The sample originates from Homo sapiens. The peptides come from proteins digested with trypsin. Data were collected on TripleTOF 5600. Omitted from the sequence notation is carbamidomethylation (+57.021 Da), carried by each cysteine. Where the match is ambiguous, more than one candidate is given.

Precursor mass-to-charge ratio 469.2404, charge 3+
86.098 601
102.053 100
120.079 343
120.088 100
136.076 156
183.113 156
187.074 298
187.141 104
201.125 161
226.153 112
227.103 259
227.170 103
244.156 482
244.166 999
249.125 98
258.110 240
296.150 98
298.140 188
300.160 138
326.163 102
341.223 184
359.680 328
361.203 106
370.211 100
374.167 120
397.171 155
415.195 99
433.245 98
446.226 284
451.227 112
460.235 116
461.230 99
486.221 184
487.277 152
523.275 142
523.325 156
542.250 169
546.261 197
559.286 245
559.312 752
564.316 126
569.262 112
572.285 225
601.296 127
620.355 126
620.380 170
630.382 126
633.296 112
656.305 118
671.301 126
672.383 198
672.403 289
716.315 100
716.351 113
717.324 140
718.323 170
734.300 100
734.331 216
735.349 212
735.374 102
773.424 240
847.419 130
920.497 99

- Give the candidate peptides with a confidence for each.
  EVGEAFTILSDPK, probability 0.99

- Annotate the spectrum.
  244.166 y2, 446.226 y4, 559.312 y5, 672.383 y6, 920.497 y8, 486.221 b5, 633.296 b6, 734.331 b7, 847.419 b8, 487.277 y9-H2O^2, 397.171 b4-H2O, 716.315 b7-H2O, 201.125 a2, 258.110 GEA internal, 433.245 AFTI internal, 86.098 imm. L/I, 120.079 imm. F